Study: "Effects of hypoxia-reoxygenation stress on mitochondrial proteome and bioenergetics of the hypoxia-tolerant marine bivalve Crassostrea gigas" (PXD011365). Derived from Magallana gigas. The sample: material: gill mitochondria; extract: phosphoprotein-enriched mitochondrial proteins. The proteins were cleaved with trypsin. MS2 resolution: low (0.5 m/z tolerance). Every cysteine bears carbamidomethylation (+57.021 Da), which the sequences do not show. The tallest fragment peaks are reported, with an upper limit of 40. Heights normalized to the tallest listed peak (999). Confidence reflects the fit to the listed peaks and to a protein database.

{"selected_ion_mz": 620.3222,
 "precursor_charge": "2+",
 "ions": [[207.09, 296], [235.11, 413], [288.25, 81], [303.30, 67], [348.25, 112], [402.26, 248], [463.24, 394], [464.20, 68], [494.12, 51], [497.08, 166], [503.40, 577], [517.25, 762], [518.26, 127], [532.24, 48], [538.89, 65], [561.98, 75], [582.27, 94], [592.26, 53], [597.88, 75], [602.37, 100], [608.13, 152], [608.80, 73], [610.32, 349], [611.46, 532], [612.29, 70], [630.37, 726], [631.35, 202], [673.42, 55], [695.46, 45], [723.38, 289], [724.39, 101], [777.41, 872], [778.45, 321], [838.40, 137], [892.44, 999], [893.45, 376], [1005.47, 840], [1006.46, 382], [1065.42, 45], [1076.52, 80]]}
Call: YALDFLDNLR
P(correct): 0.99
Modified residues: none
Chemical formula: C57H86N14O17
Calculated monoisotopic mass: 1238.6295 Da
Precursor mass error: +0.2 ppm
Cleavages seen: 9 of 9
Peaks accounted for: 207.09: a2, 235.11: b2, 288.25: y2, 348.25: b3, 402.26: y3, 463.24: b4, 464.20: b4 iso1, 503.40: y8(2+), 517.25: y4, 518.26: y4 iso1, 538.89: y9(2+), 582.27: a5, 592.26: b5-H2O, 610.32: b5, 611.46: precursor-H2O(2+), 630.37: y5, 631.35: y5 iso1, 695.46: a6, 723.38: b6, 724.39: b6 iso1, 777.41: y6, 778.45: y6 iso1, 838.40: b7, 892.44: y7, 893.45: y7 iso1, 1005.47: y8, 1006.46: y8 iso1, 1065.42: b9, 1076.52: y9